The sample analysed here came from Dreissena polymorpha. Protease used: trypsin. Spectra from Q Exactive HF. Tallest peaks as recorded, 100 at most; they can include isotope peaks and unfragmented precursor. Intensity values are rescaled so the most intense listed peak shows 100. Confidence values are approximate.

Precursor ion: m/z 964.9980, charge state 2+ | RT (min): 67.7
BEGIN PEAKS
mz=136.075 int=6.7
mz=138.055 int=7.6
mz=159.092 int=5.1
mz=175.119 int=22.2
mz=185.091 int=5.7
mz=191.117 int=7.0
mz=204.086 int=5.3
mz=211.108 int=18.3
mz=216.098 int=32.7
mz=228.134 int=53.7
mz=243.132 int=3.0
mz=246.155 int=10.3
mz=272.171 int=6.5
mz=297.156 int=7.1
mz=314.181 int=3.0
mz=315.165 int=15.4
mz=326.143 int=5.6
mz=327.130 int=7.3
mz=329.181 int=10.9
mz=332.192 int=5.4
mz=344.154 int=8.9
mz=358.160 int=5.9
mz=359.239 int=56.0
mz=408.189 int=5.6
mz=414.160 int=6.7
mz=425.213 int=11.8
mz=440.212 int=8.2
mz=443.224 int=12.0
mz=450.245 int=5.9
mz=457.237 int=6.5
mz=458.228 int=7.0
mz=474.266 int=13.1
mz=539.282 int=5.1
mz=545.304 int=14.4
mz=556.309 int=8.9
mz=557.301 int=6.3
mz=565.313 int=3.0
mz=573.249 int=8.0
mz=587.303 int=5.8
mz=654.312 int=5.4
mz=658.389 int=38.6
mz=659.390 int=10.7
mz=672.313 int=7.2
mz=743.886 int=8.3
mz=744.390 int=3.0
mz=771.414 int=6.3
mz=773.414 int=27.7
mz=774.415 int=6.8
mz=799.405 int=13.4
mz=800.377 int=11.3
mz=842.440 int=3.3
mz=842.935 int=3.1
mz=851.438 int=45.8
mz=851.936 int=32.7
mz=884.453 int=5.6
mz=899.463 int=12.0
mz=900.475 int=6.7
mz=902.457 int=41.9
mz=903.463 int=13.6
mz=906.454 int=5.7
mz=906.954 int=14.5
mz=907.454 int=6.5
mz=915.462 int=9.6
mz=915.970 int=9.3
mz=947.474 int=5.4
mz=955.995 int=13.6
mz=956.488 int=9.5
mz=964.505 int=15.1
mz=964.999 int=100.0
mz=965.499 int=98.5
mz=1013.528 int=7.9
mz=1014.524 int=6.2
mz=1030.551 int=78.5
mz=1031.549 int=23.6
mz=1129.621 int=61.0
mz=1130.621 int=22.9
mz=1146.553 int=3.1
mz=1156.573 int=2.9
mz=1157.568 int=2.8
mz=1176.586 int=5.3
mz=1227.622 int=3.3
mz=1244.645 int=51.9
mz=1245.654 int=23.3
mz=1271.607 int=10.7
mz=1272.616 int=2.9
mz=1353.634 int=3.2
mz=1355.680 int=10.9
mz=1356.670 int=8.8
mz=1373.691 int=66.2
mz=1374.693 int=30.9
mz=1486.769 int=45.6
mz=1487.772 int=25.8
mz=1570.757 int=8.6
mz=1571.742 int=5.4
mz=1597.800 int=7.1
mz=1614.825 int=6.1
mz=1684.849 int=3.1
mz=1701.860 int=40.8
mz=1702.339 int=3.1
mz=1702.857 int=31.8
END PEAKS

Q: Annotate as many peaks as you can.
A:
* 175.12 = y1
* 211.11 = b2-NH3
* 216.10 = int QS
* 228.13 = b2
* 243.13 = int LE
* 246.16 = y2
* 297.16 = b3-H2O
* 315.17 = b3
* 326.14 = int QSQ-H2O
* 329.18 = int SQL
* 344.15 = int QSQ
* 358.16 = int LED
* 359.24 = y3
* 425.21 = b4-H2O
* 443.22 = b4
* 457.24 = y4-NH3
* 474.27 = y4
* 539.28 = b5-NH3
* 545.30 = y5
* 556.31 = b5
* 565.31 = y10++
* 658.39 = y6
* 659.39 = y6 isotope
* 743.89 = y13++
* 744.39 = y13++ isotope
* 773.41 = y7
* 774.42 = y7 isotope
* 799.41 = y14-NH3++
* 800.38 = b7
* 851.44 = y15++
* 851.94 = y15++ isotope
* 884.45 = y8-H2O
* 902.46 = y8
* 903.46 = y8 isotope
* 906.45 = y16-H2O++
* 906.95 = y16-NH3++
* 907.45 = y16-NH3++ isotope
* 915.46 = y16++
* 915.97 = y16++ isotope
* 956.00 = precursor-H2O++
* 965.00 = precursor++
* 965.50 = precursor++ isotope
* 1013.53 = y9-NH3
* 1014.52 = y9-NH3 isotope
* 1030.55 = y9
* 1031.55 = y9 isotope
* 1129.62 = y10
* 1130.62 = y10 isotope
* 1156.57 = b10
* 1157.57 = b10 isotope
* 1227.62 = y11-NH3
* 1244.65 = y11
* 1245.65 = y11 isotope
* 1271.61 = b11
* 1272.62 = b11 isotope
* 1355.68 = y12-H2O
* 1373.69 = y12
* 1374.69 = y12 isotope
* 1486.77 = y13
* 1487.77 = y13 isotope
* 1570.76 = b14
* 1597.80 = y14-NH3
* 1614.83 = y14
* 1684.85 = y15-NH3
* 1701.86 = y15
* 1702.86 = y15 isotope

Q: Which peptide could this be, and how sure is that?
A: VQSQLEDVKEDLADIAR, probability 99%

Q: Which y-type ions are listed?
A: y1, y2, y3, y4, y5, y6, y7, y8, y9, y10, y11, y12, y13, y14, y15 and y16.